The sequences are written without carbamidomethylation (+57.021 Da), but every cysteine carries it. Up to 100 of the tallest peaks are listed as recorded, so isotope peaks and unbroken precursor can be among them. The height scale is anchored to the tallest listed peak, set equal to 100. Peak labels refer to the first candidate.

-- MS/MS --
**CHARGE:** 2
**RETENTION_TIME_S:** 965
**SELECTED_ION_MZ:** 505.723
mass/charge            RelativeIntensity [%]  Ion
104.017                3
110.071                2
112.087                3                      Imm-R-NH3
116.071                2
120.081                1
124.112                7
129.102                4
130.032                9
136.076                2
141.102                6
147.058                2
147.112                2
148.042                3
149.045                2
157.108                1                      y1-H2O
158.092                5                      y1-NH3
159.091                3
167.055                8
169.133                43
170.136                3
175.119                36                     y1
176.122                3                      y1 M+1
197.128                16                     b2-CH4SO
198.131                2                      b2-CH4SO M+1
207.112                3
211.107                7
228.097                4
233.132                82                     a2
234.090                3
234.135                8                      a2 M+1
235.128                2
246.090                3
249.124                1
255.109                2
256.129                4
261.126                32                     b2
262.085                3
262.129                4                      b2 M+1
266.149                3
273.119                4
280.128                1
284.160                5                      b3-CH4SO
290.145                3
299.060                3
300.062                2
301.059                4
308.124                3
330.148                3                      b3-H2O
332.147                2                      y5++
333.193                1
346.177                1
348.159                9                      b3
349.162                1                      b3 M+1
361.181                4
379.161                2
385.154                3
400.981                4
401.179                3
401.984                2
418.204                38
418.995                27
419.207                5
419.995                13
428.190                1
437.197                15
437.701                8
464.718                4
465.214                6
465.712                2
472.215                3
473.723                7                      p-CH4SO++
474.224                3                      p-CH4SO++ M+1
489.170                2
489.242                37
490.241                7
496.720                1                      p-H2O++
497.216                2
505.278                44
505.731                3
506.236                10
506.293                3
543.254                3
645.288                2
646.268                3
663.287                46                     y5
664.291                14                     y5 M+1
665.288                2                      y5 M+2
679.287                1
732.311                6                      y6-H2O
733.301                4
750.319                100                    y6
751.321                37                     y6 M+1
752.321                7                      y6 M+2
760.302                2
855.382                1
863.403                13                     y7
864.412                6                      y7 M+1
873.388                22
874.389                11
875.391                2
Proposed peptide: M[+15.9949]ISCAEQR
Est. probability: 95%
Other possibilities: none
Elemental formula: C38H67N13O15S2
Backbone bonds with an ion: 4 of 7
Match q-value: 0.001
Species: Homo sapiens
Precursor neutral mass: 1009.431 Da
Order not shown by the fragments: C4-Q7

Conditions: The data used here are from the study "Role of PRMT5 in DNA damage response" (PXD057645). organism=Homo sapiens. Digested with trypsin. Instrument: Orbitrap Exploris 240; fragmentation: HCD.